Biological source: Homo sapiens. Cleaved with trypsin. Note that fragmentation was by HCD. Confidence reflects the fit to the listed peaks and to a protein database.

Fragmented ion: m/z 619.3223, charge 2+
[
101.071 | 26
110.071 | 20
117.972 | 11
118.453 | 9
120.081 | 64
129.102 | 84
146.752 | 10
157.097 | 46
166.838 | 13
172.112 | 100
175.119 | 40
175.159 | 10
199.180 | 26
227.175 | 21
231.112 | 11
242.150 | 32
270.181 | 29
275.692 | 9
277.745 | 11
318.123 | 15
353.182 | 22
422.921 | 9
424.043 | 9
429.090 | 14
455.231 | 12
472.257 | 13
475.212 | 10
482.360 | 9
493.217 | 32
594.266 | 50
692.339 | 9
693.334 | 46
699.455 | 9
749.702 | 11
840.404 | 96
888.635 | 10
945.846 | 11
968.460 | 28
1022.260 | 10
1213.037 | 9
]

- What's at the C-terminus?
  R (arginine).

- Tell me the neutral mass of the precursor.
  The m/z less the proton mass (1.00728), all multiplied by 2, is 1236.630 Da.

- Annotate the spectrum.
  175.119 is y1 +R | 493.217 is y4 +GTC[Carbamidomethyl] | 594.266 is y5 +T | 693.334 is y6 +V | 840.404 is y7 +F | 968.460 is y8 +Q | 157.097 is b1 +[Carbamyl]-L | 270.181 is b2 +L | 318.123 is y2-NH3 | 475.212 is y4-H2O | 129.102 is a1 | 242.150 is internal LQ | 101.071 is immonium Q | 120.081 is immonium F

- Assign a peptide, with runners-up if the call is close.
  1) [Carbamyl]-LLQFVTGTC[Carbamidomethyl]R | almost certain

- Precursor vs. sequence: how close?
  m/z (calc) = 619.3215; error = +1.3 ppm.

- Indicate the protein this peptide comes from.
  E3 ubiquitin-protein ligase Itchy homolog (ITCH, Q96J02), residues 827 to 836 (not unique: other genes encoding it, 2).